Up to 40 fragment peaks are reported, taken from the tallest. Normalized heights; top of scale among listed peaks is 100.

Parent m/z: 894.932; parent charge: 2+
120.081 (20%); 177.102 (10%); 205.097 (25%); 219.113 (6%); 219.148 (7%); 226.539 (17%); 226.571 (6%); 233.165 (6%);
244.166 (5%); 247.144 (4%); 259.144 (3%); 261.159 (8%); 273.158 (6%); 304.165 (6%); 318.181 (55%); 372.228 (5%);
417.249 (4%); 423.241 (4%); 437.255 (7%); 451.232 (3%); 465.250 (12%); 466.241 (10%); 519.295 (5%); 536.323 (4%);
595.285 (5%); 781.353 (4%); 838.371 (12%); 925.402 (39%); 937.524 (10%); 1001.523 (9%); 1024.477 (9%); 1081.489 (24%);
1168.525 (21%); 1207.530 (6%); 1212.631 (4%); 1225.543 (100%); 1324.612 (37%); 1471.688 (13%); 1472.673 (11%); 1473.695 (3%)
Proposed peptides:
1. GFLFVGSGVSGGEEGARY (99%)
Calculated mass: 1787.8479 Da | Cleavages seen: 12 of 17 | From protein: 6-phosphogluconate dehydrogenase, decarboxylating (FOMPIDRAFT_1021897, S8G1G7) | Precursor neutral mass: 1787.849 Da | Order not fixed by the main ion series: G1-F2, G12-E13, G15-Y18
Ions assigned: {"120.08": "F immonium", "177.10": "a2", "205.10": "b2", "219.15": "int. FV-CO", "233.17": "int. FL-CO", "247.14": "int. FV", "261.16": "int. FL", "304.17": "int. FVG", "318.18": "b3", "417.25": "int. LFVG", "437.26": "a4", "465.25": "b4", "466.24": "y4", "595.29": "y5", "781.35": "y7", "838.37": "y8", "925.40": "y9", "1024.48": "y10", "1081.49": "y11", "1168.53": "y12", "1207.53": "y13-H2O", "1225.54": "y13", "1324.61": "y14", "1471.69": "y15"}

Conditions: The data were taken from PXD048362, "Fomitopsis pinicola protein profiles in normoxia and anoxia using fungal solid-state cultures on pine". The sample derives from Fomitopsis pinicola. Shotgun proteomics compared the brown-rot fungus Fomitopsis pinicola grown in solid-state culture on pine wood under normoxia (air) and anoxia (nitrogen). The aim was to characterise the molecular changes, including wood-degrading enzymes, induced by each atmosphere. The protease here was trypsin. Run on Orbitrap Exploris 480.